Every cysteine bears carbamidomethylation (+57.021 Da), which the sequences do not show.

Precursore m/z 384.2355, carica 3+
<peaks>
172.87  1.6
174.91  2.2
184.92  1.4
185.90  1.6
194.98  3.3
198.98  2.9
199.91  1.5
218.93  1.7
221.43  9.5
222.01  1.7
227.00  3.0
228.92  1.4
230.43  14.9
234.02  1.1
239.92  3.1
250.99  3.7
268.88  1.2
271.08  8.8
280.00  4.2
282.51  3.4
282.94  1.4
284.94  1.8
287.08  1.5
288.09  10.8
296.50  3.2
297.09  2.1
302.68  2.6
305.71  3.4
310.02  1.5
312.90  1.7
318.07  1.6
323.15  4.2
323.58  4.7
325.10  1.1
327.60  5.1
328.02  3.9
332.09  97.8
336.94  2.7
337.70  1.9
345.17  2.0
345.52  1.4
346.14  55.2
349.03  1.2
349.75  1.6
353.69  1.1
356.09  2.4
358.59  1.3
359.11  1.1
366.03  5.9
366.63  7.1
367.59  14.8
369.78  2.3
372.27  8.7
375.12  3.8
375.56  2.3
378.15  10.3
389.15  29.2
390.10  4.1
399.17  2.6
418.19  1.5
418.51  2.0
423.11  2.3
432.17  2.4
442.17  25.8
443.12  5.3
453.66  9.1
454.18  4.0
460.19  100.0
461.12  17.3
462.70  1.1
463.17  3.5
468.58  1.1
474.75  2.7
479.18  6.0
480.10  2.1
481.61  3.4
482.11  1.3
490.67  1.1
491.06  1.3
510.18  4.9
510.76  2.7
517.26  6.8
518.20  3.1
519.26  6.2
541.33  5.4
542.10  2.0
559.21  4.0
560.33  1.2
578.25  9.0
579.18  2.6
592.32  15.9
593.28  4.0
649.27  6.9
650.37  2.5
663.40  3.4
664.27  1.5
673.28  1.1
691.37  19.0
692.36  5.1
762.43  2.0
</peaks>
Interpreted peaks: 227.00 is b2, 271.08 is y2-NH3 or y5-H2O++, 288.09 is y2, 346.14 is b6++ or b3-H2O, 378.15 is parent-H2O+++, 389.15 is y3, 390.10 is y3 isotope, 442.17 is y4-H2O, 443.12 is y4-H2O isotope, 453.66 is y8-H2O++, 460.19 is y4, 461.12 is y4 isotope, 479.18 is b4, 480.10 is b4 isotope, 519.26 is y9++, 559.21 is y5, 560.33 is y5 isotope, 592.32 is b5, 593.28 is b5 isotope, 691.37 is b6, 692.36 is b6 isotope
Suggested sequence: LLHDLVATLR
Probability: 99%
Modifications: none
Theoretical neutral mass: 1149.6870 Da
Precursor mass error: -2.0 ppm
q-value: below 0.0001
Neutral mass: 1149.685 Da
Order not shown by the fragments: H3-D4, L9-R10

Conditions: Origin (species): Rhizobium cf. leguminosarum. Sample details: material: whole cell lysate; treatment: sulfoquinovose. Digestion: trypsin. These are CID spectra acquired on LTQ Orbitrap Elite. Fragment masses are of low resolution, good to about 0.5 m/z.